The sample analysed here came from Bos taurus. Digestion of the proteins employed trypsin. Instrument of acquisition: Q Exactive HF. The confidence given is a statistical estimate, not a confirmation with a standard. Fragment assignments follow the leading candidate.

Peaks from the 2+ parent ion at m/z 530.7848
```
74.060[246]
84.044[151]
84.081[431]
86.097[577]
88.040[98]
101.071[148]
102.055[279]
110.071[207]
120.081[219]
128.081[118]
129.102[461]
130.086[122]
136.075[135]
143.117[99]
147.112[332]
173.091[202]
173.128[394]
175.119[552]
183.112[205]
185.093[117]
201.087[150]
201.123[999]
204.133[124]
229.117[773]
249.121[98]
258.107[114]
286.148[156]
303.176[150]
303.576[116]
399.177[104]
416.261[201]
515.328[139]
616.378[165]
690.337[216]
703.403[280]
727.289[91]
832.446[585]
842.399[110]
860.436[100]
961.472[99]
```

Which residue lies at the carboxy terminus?
Arginine (R).

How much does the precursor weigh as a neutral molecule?
The m/z less the proton mass (1.00728), all multiplied by 2, is 1059.555 Da.

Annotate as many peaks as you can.
175.119 is y1 | 303.176 is y2 | 416.261 is y3 | 515.328 is y4 | 616.378 is y5 | 703.403 is y6 | 832.446 is y7 | 229.117 is b2 | 286.148 is y2-NH3 | 201.123 is a2 | 74.060 is immonium T | 84.044 is immonium E-H2O | 86.097 is immonium L/I | 101.071 is immonium Q | 102.055 is immonium E

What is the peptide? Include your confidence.
VEESTVLQR (0.99)

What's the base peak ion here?
Identity of m/z 201.123: a2 - the first 2 residues (VE), charge 1+, minus CO.

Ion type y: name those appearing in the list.
y1, y2, y3, y4, y5, y6 and y7.

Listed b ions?
b2.

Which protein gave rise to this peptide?
Cingulin like 1 (CGNL1, G5E5V6), residues 653 to 661.